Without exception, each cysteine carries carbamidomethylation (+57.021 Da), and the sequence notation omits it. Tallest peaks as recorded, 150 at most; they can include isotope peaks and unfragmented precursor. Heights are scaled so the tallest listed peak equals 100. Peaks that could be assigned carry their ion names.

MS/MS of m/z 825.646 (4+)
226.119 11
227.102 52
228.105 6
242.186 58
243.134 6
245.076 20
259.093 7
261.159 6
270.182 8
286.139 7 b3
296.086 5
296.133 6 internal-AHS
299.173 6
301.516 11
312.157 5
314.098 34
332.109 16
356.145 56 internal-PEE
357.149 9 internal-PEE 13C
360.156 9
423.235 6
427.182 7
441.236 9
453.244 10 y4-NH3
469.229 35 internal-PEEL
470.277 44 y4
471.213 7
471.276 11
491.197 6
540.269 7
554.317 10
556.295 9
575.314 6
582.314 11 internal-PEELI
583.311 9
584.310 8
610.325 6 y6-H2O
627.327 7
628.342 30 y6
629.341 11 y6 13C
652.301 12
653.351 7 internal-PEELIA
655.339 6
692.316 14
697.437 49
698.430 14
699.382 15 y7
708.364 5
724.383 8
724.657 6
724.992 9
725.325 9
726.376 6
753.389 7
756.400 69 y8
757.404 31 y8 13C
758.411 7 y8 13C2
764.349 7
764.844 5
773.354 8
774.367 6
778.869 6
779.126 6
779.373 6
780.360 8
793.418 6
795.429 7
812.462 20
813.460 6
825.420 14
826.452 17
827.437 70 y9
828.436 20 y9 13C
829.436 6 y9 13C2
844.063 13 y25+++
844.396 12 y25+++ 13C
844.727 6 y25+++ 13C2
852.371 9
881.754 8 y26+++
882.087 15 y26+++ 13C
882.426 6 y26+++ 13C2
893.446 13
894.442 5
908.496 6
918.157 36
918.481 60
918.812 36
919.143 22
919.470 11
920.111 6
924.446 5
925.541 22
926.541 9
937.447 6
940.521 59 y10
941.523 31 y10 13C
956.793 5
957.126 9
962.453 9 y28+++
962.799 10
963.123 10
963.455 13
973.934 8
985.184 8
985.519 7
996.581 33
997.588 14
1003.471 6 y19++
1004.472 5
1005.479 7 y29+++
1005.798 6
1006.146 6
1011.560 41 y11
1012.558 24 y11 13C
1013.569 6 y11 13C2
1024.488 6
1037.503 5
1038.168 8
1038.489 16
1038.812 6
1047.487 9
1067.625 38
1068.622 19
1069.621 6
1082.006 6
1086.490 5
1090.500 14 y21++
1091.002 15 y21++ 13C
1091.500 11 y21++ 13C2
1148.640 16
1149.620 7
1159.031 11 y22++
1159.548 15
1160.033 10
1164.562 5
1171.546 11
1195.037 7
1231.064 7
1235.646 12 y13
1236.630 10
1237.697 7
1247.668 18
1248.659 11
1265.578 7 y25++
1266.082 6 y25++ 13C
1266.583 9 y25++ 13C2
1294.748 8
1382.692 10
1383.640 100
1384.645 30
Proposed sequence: TSPEELIAAAHSSCFNMAFSHALAGAGTPPTR
Chance of being right: 99%
Modifications: only the fixed ones | Chemical formula: C142H219N41O46S2 | Calculated monoisotopic mass: 3298.5499 Da | Explained intensity: 36% | Backbone bonds with an ion: 15 of 31 | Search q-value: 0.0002 | Stretches of unproven order: T1-P3, E5-L6, C14-F19, S20-H21, G27-T28, P29-R32

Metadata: Biological source: Streptomyces peucetius subsp. caesius. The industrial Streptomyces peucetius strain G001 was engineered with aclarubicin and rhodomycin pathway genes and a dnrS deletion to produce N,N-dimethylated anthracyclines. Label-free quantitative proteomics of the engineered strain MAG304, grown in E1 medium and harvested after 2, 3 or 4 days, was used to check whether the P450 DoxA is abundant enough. Digested with trypsin. MS2 spectra: HCD, acquired on Q Exactive HF.